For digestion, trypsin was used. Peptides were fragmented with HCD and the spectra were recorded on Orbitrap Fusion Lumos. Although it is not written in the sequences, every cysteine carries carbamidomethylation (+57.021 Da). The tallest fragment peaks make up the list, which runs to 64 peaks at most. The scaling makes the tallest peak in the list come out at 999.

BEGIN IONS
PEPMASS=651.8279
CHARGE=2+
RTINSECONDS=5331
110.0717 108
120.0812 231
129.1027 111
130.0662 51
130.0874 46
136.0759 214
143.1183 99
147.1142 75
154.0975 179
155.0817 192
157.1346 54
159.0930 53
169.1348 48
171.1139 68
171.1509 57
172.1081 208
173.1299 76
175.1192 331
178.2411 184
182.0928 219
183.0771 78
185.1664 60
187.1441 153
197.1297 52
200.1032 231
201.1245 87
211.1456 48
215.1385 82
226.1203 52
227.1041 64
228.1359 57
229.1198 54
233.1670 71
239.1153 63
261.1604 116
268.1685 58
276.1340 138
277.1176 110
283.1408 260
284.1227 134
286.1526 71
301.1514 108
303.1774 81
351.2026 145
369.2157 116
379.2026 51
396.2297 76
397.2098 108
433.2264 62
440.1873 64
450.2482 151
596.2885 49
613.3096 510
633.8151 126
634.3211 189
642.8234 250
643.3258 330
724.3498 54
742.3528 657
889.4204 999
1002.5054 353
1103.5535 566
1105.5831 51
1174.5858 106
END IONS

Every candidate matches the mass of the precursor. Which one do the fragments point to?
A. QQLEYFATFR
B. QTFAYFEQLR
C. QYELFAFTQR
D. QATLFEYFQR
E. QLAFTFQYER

(D)

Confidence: 0.99
Peak labels: 175.1192: y1, 303.1774: y2, 450.2482: y3, 613.3096: y4, 742.3528: y5, 889.4204: y6, 1002.5054: y7, 1103.5535: y8, 1174.5858: y9, 200.1032: b2, 301.1514: b3, 286.1526: y2-NH3, 596.2885: y4-NH3, 182.0928: b2-H2O, 183.0771: b2-NH3, 283.1408: b3-H2O, 284.1227: b3-NH3, 397.2098: b4-NH3, 172.1081: a2, 642.8234: parent-H2O²⁺, 187.1441: internal TL-CO, 197.1297: internal TL-H2O, 215.1385: internal TL, 233.1670: internal LF-CO, 261.1604: internal LF, 276.1340: internal FQ, 277.1176: internal FE, 120.0812: immonium F, 136.0759: immonium Y, 643.3258: parent-H2O²⁺ iso1